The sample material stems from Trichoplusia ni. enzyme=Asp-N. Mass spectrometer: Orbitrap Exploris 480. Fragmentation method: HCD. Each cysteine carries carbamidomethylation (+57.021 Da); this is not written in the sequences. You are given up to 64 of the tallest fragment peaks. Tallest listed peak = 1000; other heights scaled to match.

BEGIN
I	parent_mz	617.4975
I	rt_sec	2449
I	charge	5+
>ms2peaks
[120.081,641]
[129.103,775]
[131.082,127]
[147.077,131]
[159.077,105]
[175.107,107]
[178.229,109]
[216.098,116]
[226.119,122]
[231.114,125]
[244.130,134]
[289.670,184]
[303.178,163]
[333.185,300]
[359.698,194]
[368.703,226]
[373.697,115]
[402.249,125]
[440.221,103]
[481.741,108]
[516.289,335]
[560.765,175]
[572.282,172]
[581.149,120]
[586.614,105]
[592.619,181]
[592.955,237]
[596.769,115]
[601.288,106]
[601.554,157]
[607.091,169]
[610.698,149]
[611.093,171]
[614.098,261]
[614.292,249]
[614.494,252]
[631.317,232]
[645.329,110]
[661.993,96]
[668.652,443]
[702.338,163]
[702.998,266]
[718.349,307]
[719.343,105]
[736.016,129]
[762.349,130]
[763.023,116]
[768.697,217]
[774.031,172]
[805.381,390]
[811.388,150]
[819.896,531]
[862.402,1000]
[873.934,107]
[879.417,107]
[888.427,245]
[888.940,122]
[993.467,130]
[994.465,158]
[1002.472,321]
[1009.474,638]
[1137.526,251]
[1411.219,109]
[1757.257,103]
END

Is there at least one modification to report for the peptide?
No, nothing to report.

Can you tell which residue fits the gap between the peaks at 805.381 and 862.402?
The gap is 57.021, which matches glycine (G), residue mass 57.021.

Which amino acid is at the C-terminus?
Glutamine (Q)

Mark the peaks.
120.081 = F immonium, 131.082 = internal SA-CO, 147.077 = y1, 159.077 = internal SA, 216.098 = internal NT, 226.119 = b2-H2O, 244.130 = b2, 303.178 = y2, 373.697 = b7-H2O 2+, 402.249 = y3, 516.289 = y4, 592.619 = y16 3+, 592.955 = y16 3+ M+1, 614.098 = parent-NH3 5+, 614.292 = y5-NH3, 631.317 = y5, 668.652 = y18 3+, 702.338 = y19 3+, 718.349 = y6, 736.016 = y20 3+, 774.031 = y21 3+, 805.381 = y7, 811.388 = y15-NH3 2+, 819.896 = y15 2+, 862.402 = y8, 879.417 = y16-H2O 2+, 888.427 = y16 2+, 993.467 = y18-H2O 2+, 1002.472 = y18 2+, 1009.474 = y9, 1137.526 = y10

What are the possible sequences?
{"DKKSFSANTTPMHSTNKAQFGSSDNVRQ": 0.98}